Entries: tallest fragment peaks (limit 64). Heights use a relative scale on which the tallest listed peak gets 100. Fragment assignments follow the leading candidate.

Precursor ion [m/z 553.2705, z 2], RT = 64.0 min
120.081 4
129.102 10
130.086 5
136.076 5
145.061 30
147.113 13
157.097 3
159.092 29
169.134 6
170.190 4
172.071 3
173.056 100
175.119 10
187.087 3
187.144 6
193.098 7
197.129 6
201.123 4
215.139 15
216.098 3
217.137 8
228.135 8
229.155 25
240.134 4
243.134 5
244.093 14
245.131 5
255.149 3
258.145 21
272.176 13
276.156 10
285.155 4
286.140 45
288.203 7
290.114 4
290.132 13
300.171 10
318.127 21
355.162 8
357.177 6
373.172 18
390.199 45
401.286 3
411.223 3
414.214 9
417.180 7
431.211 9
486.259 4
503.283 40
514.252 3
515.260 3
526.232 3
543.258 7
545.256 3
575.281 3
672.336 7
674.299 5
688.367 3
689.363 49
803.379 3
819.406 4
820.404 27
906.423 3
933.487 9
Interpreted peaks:
- y1+ +K, 147.113
- y2+ +E, 276.156
- y3+ +N, 390.199
- y4+ +L, 503.283
- y5+ +W, 689.363
- y6+ +M, 820.404
- y7+ +L, 933.487
- b1+ +[Carbamyl]-E, 173.056
- b2+ +L, 286.140
- b3+ +M, 417.180
- y1-H2O+, 129.102
- y1-NH3+, 130.086
- y3-NH3+, 373.172
- y4-NH3+, 486.259
- y5-NH3+, 672.336
- y6-NH3+, 803.379
- a1+, 145.061
- a2+, 258.145
- internal NE-CO, 216.098
- internal LM-CO, 217.137
- internal LN, 228.135
- internal NE, 244.093
- internal LM, 245.131
- internal WL-CO, 272.176
- internal MW-CO, 290.132
- internal WL, 300.171
- internal MW, 318.127
- internal LNE, 357.177
- internal WLN, 414.214
- internal LMW, 431.211
- internal WLNE, 543.258
- internal MWLN, 545.256
- imm W, 159.092
Best candidate: [Carbamyl]-ELMWLNEK
Confidence in the match: high, 99%
Other contenders: none in contention
Modified residues: carbamylation on the N-terminus; Precursor mass error: -0.8 ppm; Share of listed intensity explained: 78%; From protein: Plectin (PLEC, Q15149); Position in protein: 765-772; Species: Homo sapiens

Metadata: Sample origin: Homo sapiens. Sample details: clinical group: histologically normal; time: adult; material: monocytes; extract: basic reversed-phase peptide fractionation; method: basic reversed-phase fractionation, LTQ Orbitrap Elite; fraction: 09. The proteins were cleaved with trypsin. Precursors were fragmented using HCD.